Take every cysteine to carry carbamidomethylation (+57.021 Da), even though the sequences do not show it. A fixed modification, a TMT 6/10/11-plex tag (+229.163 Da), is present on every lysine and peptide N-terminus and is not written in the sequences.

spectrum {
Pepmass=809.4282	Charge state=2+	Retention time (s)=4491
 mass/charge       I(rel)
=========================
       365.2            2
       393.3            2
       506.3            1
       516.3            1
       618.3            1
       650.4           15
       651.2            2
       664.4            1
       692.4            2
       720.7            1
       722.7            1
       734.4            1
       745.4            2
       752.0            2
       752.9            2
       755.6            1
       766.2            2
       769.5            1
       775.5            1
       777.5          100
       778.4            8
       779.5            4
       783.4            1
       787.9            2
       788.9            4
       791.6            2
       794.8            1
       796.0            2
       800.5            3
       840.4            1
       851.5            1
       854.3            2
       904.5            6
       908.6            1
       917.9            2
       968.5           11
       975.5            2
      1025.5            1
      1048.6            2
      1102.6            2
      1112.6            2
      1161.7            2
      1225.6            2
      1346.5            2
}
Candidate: YLGEM(ox)EPPALPR
Posterior probability: 99%
Modifications: oxidation on M5 | Chemical formula: C70[13C]4H117N16[15N]O21S | Calculated monoisotopic mass: 1616.8435 Da | Share of listed intensity explained: 17% | Bonds covered: 2 of 11 | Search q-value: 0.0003 | From protein: Telomere length regulation protein TEL2 homolog (TELO2, Q9Y4R8) | Position in protein: 38-49 | Neutral mass: 1616.842 Da | Order not shown by the fragments: L2-E6, P7-R12
Assignments:
365.2	a1
393.3	b1
650.4	y6
651.2	y6 isotope
800.5	precursor-H2O++
968.5	b6

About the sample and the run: The sample was sourced from Homo sapiens. Experimental condition: fraction: 18. Enzymatic digestion was performed using trypsin. Fragmentation by CID; spectra measured on Orbitrap Fusion Lumos. Expect fragment mass errors of up to 0.5 m/z.